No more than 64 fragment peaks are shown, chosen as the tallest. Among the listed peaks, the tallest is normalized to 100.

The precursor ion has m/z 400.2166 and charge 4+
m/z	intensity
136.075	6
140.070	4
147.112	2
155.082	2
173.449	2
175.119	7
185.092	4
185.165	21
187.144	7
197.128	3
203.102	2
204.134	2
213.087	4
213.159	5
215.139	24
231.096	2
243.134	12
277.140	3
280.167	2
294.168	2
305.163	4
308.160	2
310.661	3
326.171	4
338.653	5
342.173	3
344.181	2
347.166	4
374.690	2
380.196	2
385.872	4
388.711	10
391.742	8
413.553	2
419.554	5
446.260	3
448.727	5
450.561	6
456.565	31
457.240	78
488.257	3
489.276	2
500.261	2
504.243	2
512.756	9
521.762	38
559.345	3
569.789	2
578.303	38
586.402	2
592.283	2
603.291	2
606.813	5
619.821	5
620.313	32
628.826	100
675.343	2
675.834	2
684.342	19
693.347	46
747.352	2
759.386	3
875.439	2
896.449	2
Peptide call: VLETLEHRPSNFR (prob. 0.99)
Modified residues: none; Precursor mass error: +0.0 ppm; Intensity explained: 81%; Bond coverage: 9 of 12; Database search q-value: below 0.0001; From protein: Formate--tetrahydrofolate ligase (fhs, A0ABV1DE07); Location: 423-435; Species: Enterocloster hominis; Neutral mass: 1596.837 Da
Ion assignments: 175.119 y1; 185.092 int(PS); 185.165 a2; 187.144 int(TL-CO); 197.128 int(TL-H2O); 203.102 int(ET-CO); 213.087 int(ET-H2O); 213.159 b2; 215.139 int(TL); 231.096 int(ET); 243.134 int(LE); 294.168 int(HR); 305.163 y7^3; 310.661 y5^2; 326.171 int(LET-H2O); 344.181 int(LET); 380.196 y6-NH3^2; 385.872 y9^3; 388.711 y6^2; 419.554 y10^3; 448.727 y7-NH3^2; 457.240 y7^2; 500.261 y12^3; 512.756 y8-H2O^2; 521.762 y8^2; 569.789 y9-NH3^2; 578.303 y9^2; 603.291 y5-NH3; 619.821 y10-H2O^2; 620.313 y5; 628.826 y10^2; 684.342 y11-H2O^2; 693.347 y11^2; 759.386 y6-NH3; 896.449 y7-NH3

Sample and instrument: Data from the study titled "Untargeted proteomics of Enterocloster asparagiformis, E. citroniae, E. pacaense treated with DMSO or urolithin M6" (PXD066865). The enzyme used for digestion was trypsin. Which instrument? Orbitrap Fusion.